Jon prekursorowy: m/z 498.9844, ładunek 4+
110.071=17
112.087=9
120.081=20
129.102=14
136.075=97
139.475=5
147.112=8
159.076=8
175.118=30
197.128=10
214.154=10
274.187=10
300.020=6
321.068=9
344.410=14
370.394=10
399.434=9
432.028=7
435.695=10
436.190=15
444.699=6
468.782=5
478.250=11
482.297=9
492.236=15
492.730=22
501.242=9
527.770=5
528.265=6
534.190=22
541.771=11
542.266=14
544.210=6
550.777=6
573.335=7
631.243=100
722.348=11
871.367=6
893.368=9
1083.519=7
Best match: QLAHDGHELVYVPC(+119.00)HR [40%]
Ion assignments: y4 631.243 | imm(Y) 136.075 | y1 175.118 | b9-NH3++ 492.730 | y3 534.190 | imm(H) 110.071 | b9-H2O++ 492.236 | b8-NH3++ 436.190 | b10-NH3++ 542.266 | b10-H2O++ 541.771 | a2 214.154 | b8-H2O++ 435.695 | int. VP 197.128 | imm(R-NH3) 112.087 | b9++ 501.242 | y6 893.368 | b10-NH3 1083.519 | b8-NH3 871.367 | b10++ 550.777 | b8++ 444.699

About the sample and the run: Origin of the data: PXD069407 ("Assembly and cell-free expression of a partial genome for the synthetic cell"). A multicistronic plasmid carrying several genes relevant to a synthetic cell, forming a partial minimal genome, was expressed in the recombinant PURE cell-free system. Experimental condition: material: cell-free expression reaction (PURE system); time: 16 h at 37 °C; extract: tryptic digest. The proteins were cleaved with trypsin. Which instrument? Q Exactive.